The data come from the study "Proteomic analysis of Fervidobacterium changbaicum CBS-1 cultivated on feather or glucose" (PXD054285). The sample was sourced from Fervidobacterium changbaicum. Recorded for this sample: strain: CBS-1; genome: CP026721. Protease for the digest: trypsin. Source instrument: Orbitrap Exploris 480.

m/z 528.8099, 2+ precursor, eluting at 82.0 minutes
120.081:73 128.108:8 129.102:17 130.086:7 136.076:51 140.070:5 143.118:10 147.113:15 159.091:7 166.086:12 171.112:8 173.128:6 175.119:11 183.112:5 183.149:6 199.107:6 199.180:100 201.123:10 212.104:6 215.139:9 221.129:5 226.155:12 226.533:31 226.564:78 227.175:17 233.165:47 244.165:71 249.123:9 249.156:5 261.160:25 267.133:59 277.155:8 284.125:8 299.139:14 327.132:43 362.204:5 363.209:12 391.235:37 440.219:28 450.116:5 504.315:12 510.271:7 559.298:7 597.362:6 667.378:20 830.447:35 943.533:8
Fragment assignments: F immonium 120.081; y1-H2O 129.102; y1-NH3 130.086; Y immonium 136.076; y1 147.113; a2 199.180; y2-H2O 226.155; b2 227.175; int. IF-CO 233.165; y2 244.165; int. IF 261.160; int. LY 277.155; int. YY-CO 299.139; int. YY 327.132; y3 391.235; int. LYY 440.219; y4 504.315; y5 667.378; y6 830.447; y7 943.533
Assignment: LLYYIFPK
Confidence in the match: 99%
Precursor error: -0.3 ppm | Cleavages seen: 7 of 7 | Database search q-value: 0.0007 | Protein: Glycosyl transferase family 1 domain-containing protein (CBS1_08505, A0ABX5QTI8) | Organism: Fervidobacterium changbaicum